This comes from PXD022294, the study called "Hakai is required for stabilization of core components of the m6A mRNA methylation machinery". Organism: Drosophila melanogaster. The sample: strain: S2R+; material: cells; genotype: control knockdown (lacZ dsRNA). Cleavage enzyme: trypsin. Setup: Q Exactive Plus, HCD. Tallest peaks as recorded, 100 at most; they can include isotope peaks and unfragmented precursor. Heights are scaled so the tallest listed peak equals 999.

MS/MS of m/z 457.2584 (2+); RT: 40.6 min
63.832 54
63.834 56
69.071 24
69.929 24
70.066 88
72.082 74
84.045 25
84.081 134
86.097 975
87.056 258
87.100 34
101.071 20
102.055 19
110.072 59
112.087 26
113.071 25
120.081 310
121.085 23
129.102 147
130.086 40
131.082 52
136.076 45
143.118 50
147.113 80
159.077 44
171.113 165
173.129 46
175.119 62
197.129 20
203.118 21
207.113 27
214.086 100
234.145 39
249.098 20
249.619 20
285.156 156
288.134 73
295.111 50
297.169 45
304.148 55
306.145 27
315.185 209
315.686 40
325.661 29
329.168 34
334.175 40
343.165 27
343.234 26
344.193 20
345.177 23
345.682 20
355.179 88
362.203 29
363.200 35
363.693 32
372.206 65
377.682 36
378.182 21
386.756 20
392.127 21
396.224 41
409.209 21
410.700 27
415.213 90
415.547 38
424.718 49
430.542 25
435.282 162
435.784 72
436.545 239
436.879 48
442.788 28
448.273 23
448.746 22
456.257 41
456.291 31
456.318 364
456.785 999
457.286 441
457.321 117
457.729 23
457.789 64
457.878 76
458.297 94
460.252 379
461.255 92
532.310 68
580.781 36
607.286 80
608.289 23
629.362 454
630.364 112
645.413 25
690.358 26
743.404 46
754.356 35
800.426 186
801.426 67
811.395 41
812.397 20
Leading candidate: IGNPGLQSK (firm)
Modifications: none
Molecular formula: C39H68N12O13
Calculated monoisotopic mass: 912.5029 Da
Matched intensity: 40%
Backbone bonds with an ion: 7 of 8
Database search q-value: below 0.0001
Protein match: Putative helicase Ski2 (tst, Q9BI21)
Residues: 1167-1175
Taxon: Drosophila melanogaster
Order not shown by the fragments: G5-L6
Annotation: 70.066 is imm. P | 84.045 is imm. Q-NH3 | 84.081 is imm. K-NH3 | 86.097 is imm. L/I | 87.056 is imm. N | 87.100 is imm. L/I M+1 | 101.071 is imm. Q | 129.102 is y1-H2O+ | 130.086 is y1-NH3+ | 143.118 is a2+ | 147.113 is y1+ | 171.113 is b2+ | 234.145 is y2+ | 285.156 is b3+ | 315.185 is y6++ | 315.686 is y6++ M+1 | 344.193 is y3-H2O+ | 345.177 is y3-NH3+ | 362.203 is y3+ | 363.200 is y7-H2O++ | 363.693 is y7-NH3++ | 372.206 is y7++ | 396.224 is internal-PGLQ | 448.746 is prec-NH3++ | 532.310 is y5+ | 629.362 is y6+ | 630.364 is y6+ M+1 | 743.404 is y7+ | 800.426 is y8+ | 801.426 is y8+ M+1
Likely interfering peptide: ASFM[Oxidation]PTSR, 2+, precursor 456.72. Ions: 159.077 is b2+ | 175.119 is y1+ | 306.145 is b3+ | 460.252 is y4+ | 607.286 is y5+ | 754.356 is y6+